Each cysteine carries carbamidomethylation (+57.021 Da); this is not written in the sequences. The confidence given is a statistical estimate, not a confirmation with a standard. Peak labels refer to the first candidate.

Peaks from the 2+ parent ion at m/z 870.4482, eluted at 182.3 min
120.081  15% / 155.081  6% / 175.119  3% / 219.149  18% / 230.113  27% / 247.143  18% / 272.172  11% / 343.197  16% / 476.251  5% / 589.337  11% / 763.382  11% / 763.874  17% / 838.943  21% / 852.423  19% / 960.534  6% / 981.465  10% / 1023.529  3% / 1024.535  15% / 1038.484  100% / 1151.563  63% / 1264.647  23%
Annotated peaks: [(120.081, "Imm-F"), (175.119, "y1"), (219.149, "a2"), (230.113, "internal TQ"), (247.143, "b2"), (343.197, "internal TQL"), (476.251, "b4"), (589.337, "b5"), (852.423, "y7"), (981.465, "y8"), (1038.484, "y9"), (1151.563, "y10"), (1264.647, "y11")]
Ranking:
1) FVTQLIGESVQYAER, 99%
Chemical formula: C78H122N20O25 | Error: -4.1 ppm | Intensity explained: 79% | Bond coverage: 7 of 14 | Protein match: Ribosomal RNA large subunit methyltransferase F (rlmF, Q88P77) | Location: 238-252 | Neutral mass: 1738.882 Da | Stretches of unproven order: F1-V2, T3-Q4, S9-E14

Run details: The sample material stems from Pseudomonas putida KT2440. Sample conditions: strain: PaW85 (KT2440 isogenic); material: whole cells; genotype: wild type; medium: M9 glucose + casamino acids; time: mid-log phase. The digestion used trypsin. Acquired on LTQ Orbitrap XL.